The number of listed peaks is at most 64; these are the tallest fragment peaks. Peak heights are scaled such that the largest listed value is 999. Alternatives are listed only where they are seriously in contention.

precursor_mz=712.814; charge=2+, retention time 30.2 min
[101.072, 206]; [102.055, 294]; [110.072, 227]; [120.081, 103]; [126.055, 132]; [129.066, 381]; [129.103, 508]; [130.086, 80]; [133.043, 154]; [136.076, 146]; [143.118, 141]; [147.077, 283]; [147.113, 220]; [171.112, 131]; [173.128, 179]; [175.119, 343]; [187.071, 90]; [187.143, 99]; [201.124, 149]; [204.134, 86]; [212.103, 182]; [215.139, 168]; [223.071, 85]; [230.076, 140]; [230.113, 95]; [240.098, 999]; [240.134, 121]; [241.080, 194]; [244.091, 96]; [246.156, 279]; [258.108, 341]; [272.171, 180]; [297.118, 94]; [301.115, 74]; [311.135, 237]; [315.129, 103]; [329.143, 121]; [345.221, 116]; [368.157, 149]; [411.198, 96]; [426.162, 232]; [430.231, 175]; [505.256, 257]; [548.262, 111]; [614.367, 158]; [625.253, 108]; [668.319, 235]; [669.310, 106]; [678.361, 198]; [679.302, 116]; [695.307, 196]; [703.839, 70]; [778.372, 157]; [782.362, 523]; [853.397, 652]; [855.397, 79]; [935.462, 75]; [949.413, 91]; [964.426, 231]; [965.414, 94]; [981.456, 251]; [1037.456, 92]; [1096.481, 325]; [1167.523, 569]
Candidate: EQADQANYC[+57.0215]VAR
Assignment confidence: 0.99
Could also be: none found
Modified residues: carbamidomethylation on C9; Share of listed intensity explained: 58%; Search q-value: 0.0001; Taxon: Giardia intestinalis
Labelled peaks: 175.12 [y1], 246.16 [y2], 345.22 [y3], 505.26 [y4], 668.32 [y5], 782.36 [y6], 853.40 [y7], 981.46 [y8], 1096.48 [y9], 1167.52 [y10], 258.11 [b2], 329.14 [b3], 964.43 [y8-NH3], 240.10 [b2-H2O], 241.08 [b2-NH3], 311.14 [b3-H2O], 426.16 [b4-H2O], 625.25 [b6-H2O], 102.06 [a1], 230.11 [a2], 143.12 [internal-VA-CO], 171.11 [internal-VA], 187.07 [internal-AD], 244.09 [internal-DQ], 315.13 [internal-QAD], 101.07 [immonium Q], 133.04 [immonium C(cam)], 136.08 [immonium Y]

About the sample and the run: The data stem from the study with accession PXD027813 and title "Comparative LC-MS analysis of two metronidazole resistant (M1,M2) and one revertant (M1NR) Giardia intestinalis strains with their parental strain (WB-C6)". Material from Giardia lamblia ATCC 50803 was analysed. Trophozoites grown to 80% confluence in TYI-S-33, PBS-washed pellets lysed in octyl glucopyranoside/6 M urea, reduced, alkylated, on-filter trypsin digest; label-free 150 min C18 reversed-phase gradient on Q Exactive Plus Orbitrap. Conditions of this sample: material: trophozoite cells; medium: TYI-S-33; strain: WB-C6; genotype: parental, metronidazole sensitive. Cleaved with trypsin. Instrument used: Q Exactive Plus. Fragmentation used: HCD.